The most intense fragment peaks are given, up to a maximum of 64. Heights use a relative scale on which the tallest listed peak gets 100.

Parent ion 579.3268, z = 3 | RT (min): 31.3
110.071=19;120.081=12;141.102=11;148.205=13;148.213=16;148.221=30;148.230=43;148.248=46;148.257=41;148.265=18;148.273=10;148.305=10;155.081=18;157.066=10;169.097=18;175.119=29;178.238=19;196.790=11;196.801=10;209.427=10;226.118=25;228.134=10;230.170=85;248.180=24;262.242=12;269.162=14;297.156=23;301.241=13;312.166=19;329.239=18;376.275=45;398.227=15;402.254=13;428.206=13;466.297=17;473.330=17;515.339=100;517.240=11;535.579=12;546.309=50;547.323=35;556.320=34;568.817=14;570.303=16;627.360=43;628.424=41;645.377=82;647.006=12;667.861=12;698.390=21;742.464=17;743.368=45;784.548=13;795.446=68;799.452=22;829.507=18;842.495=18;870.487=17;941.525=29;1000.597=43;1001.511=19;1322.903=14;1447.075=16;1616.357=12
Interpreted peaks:
- 175.119: y_1
- 226.118: int PGA
- 228.134: int AGV
- 230.170: cleaved tag
- 297.156: int PGAA
- 312.166: y_3-NH3
- 398.227: y_9++
- 546.309: b_3
- 556.320: y_6
- 627.360: y_7
- 645.377: b_4
- 698.390: y_8
- 795.446: y_9
- 799.452: b_6
- 842.495: a_7
- 870.487: b_7
- 941.525: b_8
Suggested sequence: [TMT6plex]-NTTVPGAAPAAGVAPGR
Assignment confidence: very high, 99%
Modified residues: a TMT 6/10/11-plex tag on the N-terminus
Monoisotopic mass: 1734.9580 Da
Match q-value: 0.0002
Precursor neutral mass: 1734.959 Da
Residues the ladder does not order: N1-T3, P5-G6, G12-G16

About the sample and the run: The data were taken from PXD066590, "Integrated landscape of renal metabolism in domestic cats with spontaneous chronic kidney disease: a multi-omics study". Sample from Felis catus. Sample conditions: material: kidney medulla. Digestion enzyme: trypsin. Which instrument? Orbitrap Fusion Lumos.